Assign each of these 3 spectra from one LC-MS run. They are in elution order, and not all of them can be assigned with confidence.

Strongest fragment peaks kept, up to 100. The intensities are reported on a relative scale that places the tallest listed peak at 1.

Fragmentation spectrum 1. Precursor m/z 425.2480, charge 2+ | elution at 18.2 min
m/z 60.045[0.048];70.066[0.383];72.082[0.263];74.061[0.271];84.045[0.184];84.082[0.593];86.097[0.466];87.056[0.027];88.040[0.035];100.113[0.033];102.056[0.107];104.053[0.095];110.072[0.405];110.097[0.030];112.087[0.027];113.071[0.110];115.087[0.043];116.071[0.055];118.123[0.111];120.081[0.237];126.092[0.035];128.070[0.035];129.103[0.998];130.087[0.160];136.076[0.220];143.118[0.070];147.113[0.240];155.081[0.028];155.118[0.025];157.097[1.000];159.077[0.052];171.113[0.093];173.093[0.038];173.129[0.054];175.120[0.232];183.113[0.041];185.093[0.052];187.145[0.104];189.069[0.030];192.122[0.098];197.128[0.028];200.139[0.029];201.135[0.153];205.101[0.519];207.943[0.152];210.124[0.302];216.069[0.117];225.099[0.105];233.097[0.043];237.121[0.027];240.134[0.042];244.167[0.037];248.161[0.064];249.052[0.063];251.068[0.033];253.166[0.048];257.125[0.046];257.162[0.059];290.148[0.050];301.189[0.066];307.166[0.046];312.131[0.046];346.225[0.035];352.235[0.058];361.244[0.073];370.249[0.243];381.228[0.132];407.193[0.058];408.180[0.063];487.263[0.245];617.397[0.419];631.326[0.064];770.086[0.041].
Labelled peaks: 147.113 y1 +K, 248.161 y2 +T, 361.244 y3 +I, 617.397 y6 +GAK, 233.097 b2 +TM, 129.103 y1-18, 130.087 y1-17, 74.061 a1, 205.101 a2, 257.162 internal GAK, 84.082 Imm-K-17, 86.097 Imm-L/I, 104.053 Imm-M
Best match: TMGAKITK
Match confidence: very low

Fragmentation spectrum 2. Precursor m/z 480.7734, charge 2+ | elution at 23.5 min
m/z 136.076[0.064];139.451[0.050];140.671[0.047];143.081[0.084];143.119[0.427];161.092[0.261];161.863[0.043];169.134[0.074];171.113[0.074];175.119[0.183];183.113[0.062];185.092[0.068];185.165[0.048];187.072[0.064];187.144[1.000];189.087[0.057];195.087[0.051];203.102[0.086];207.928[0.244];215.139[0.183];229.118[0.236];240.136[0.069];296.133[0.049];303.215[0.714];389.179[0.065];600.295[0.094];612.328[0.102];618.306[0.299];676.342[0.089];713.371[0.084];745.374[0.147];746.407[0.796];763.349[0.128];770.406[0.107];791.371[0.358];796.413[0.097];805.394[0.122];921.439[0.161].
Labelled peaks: no assignments
Best match: no peptide assigned

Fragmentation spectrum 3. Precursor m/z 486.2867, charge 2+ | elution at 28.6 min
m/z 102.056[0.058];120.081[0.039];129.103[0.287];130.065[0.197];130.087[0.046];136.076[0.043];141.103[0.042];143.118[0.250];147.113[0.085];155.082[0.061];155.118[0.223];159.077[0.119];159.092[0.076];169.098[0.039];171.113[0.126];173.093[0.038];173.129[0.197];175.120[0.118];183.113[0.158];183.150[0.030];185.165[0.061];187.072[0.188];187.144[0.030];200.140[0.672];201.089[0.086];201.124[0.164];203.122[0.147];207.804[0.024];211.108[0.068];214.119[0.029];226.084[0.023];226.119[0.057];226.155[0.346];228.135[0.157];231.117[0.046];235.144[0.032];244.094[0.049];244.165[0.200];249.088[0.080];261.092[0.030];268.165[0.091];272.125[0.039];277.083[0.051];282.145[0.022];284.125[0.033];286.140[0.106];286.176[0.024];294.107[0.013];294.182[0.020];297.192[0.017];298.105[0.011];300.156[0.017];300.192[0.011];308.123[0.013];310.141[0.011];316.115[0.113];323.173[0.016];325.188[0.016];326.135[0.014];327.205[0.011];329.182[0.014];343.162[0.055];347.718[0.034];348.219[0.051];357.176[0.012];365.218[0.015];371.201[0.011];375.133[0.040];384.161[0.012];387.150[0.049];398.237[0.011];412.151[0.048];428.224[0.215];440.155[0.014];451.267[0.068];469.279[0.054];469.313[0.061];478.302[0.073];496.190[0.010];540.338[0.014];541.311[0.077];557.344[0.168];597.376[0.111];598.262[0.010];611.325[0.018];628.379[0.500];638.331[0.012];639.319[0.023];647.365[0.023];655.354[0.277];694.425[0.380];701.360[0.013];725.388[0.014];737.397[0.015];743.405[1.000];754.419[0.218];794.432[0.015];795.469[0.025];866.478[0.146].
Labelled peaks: no assignments
Best match: none found

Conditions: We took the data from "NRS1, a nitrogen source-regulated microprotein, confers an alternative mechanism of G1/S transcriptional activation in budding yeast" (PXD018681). Species of origin: Saccharomyces cerevisiae. The sample: strain: S288C (BY4741); material: cells; extract: anti-MYC immunoprecipitate. Protein cleavage by trypsin. The instrument was Q Exactive HF.